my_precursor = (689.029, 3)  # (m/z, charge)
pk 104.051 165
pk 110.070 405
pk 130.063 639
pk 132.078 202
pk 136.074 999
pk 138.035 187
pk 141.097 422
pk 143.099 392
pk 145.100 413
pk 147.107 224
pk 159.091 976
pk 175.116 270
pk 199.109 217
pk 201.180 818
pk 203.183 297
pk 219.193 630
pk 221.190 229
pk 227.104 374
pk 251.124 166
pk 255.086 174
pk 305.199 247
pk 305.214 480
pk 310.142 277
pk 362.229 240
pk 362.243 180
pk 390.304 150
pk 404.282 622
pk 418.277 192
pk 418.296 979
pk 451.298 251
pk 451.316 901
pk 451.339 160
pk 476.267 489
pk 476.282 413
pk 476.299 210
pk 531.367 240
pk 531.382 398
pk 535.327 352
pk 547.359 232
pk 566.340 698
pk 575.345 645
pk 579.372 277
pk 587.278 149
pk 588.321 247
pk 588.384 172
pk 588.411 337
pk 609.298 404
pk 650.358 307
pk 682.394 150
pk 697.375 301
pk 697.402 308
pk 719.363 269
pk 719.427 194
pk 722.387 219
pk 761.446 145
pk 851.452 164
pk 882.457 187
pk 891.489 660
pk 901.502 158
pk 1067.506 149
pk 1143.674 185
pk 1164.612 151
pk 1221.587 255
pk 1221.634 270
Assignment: [iTRAQ8plex]-LLGMGDWSGFMDK[iTRAQ8plex] (99%)
Modified residues: an iTRAQ 8-plex tag on the N-terminus and an iTRAQ 8-plex tag on K13
Chemical formula: C79[13C]14H145N21[15N]2O25S2
Calculated monoisotopic mass: 2064.0634 Da
Backbone bonds with an ion: 9 of 12
Source protein: Signal recognition particle 54 kDa protein (Ahy_B05g074560, A0A444YZJ2)
Location: 294-306
Organism: Arachis hypogaea
Observed mass: 2064.065 Da
Stretches of unproven order: M4-D6, W7-S8
Annotated peaks:
451.316	y1+
566.340	y2+
697.375	y3+
418.296	b1+
531.382	b2+
588.411	b3+
891.489	b6+
1164.612	b8+
1221.634	b9+
390.304	a1+
104.051	Imm-M
159.091	Imm-W
305.214	intact tag

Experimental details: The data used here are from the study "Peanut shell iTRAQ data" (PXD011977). This sample is of Arachis hypogaea origin. Conditions of this sample: run type: fraction series; material: shell; extract: high-pH reversed-phase peptide fraction; itraq channels: mixed treatment conditions. Proteolysis: trypsin. Instrument for these spectra: TripleTOF 5600.